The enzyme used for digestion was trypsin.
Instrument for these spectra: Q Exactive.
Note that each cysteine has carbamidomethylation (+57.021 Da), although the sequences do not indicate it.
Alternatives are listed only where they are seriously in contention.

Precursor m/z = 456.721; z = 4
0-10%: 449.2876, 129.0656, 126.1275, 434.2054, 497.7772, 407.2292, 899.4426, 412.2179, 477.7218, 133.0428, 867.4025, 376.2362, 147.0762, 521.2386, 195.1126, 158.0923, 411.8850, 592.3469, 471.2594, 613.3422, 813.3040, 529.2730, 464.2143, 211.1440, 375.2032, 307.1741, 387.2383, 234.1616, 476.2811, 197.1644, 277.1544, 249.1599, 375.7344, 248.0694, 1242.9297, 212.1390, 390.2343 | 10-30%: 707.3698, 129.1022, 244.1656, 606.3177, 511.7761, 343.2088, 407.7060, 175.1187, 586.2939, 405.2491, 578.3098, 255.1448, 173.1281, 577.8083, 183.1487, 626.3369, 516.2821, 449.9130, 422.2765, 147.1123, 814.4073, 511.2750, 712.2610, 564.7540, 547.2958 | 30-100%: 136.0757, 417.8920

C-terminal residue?
Residue: lysine (K).

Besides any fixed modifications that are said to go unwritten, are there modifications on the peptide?
Yes. The peptide carries the following: deamidation on N10.

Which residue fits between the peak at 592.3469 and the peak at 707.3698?
The two peaks differ by 115.0229; this matches asparagine (N) with deamidation, residue mass 115.0269.

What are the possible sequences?
KYLQYSSSCN[Deamidated]GKYPK
Conf.: 99%
Competing matches: n/a

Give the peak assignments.
129.1022 y1-H2O; 133.0428 imm C(cam); 136.0757 imm Y; 147.1123 y1; 244.1656 y2; 387.2383 b3-H2O; 405.2491 b3; 407.2292 y3; 434.2054 y7²⁺; 464.2143 int(N[Deamidated]GKY); 477.7218 y8²⁺; 516.2821 b4-NH3; 521.2386 y9²⁺; 564.7540 y10²⁺; 592.3469 y5; 707.3698 y6; 867.4025 y7

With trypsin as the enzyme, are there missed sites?
The enzyme failed to cut after K1 and K12, giving a count of 2.

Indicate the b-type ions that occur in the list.
b3.

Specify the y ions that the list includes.
y1, y2, y3, y5, y6, y7, y8, y9 and y10.